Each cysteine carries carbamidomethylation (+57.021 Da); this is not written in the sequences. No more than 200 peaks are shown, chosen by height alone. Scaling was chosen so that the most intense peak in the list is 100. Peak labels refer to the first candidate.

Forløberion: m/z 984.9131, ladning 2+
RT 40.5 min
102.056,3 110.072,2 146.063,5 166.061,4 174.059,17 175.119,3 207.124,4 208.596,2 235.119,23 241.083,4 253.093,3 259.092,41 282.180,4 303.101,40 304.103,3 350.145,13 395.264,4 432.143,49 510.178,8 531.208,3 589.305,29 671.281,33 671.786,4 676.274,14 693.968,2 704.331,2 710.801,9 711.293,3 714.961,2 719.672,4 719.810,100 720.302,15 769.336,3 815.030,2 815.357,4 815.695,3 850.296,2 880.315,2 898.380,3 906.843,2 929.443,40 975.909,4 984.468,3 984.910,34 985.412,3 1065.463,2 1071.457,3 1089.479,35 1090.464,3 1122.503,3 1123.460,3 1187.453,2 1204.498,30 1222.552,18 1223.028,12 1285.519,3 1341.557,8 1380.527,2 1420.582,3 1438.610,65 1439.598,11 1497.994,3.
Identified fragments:
175.12 → y1
589.31 → y6
704.33 → y7
929.44 → y10
1089.48 → y11
1204.50 → y12
1341.56 → y13
671.28 → y13++
1438.61 → y14
719.81 → y14++
769.34 → y15++
898.38 → y17++
174.06 → b1
303.10 → b2
432.14 → b3
531.21 → b4
1380.53 → b12
815.36 → y9-NH3
1071.46 → y11-H2O
710.80 → y14-H2O++
711.29 → y14-NH3++
146.06 → a1
975.91 → p-H2O++
984.91 → p++
207.12 → internal PH-CO
235.12 → internal PH
241.08 → internal EE-H2O
253.09 → internal HD
259.09 → internal EE
350.15 → internal PHD
510.18 → internal PHDC
102.06 → immonium E
110.07 → immonium H
304.10 → b2 iso1
671.79 → y13++ iso1
985.41 → p++ iso1
Match: (ac)-MEEVPHDCPGADSAQAGR - 99%
Elemental formula: C78H121N25O31S2; Matched intensity: 83%; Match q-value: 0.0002; Protein: Cytosolic Fe-S cluster assembly factor NUBP1 (NUBP1, P53384); Precursor neutral mass: 1967.812 Da

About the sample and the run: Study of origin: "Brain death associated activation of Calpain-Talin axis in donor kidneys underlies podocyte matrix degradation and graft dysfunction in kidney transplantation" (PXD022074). Species: Homo sapiens. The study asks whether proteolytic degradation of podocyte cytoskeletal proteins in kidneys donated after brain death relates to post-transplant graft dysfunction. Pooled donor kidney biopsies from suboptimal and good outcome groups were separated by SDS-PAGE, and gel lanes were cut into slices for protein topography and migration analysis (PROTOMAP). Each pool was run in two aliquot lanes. Peptides were generated by digestion with trypsin. Tandem mass spectra were obtained on Q Exactive HF.